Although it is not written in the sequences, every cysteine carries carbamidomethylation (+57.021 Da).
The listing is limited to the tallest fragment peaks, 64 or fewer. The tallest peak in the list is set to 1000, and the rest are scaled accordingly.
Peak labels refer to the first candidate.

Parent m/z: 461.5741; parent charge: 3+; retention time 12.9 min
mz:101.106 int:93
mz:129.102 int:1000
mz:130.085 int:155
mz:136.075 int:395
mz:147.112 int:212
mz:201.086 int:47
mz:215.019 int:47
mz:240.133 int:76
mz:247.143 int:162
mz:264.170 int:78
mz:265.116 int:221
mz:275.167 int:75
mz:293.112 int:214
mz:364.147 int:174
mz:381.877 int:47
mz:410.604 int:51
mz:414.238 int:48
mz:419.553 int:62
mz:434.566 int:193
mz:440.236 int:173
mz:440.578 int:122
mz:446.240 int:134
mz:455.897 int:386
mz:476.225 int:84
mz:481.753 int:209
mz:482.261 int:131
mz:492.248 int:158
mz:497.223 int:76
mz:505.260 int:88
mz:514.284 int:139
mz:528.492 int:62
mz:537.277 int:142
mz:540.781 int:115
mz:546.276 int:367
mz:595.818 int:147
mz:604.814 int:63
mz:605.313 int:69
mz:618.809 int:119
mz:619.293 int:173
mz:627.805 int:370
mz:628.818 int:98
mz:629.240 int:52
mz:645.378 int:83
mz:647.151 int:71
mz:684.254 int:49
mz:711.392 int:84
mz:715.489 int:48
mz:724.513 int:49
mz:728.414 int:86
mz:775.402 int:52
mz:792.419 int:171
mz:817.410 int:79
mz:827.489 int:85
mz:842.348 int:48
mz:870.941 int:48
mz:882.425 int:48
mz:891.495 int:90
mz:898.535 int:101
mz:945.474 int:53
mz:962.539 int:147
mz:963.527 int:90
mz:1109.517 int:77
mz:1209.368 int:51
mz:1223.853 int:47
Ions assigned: y(1) 147.112; y(2) 275.167; y(5) 645.378; y(6) 792.419; y(7)^2 446.240; y(8)^2 481.753; y(9)^2 546.276; y(10)^2 627.805; b(4) 492.248; b(10)^2 618.809; y(1)-H2O 129.102; y(1)-NH3 130.085; y(7)-CH4SO^2 414.238; y(8)-NH3 945.474; y(9)-H2O^2 537.277; y(10)-NH3^2 619.293; a(1) 101.106; a(2) 264.170; prec-NH3^3 455.897; imm. Y 136.075
Likeliest peptide: KYEAVM[Oxidation]DRVQK, probability 99%
Mods: oxidation on M6
Precursor error: -1.4 ppm
Bonds covered: 8 of 10
From protein: Proline-serine-threonine phosphatase-interacting protein 1 (PSTPIP1, O43586)
Precursor neutral mass: 1381.700 Da
Residues whose order the peaks leave open: D7-V9

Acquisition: Organism of origin: Homo sapiens. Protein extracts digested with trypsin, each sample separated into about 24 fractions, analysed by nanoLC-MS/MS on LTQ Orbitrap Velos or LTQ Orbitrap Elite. Proteolytic enzyme: trypsin. Fragmented by HCD.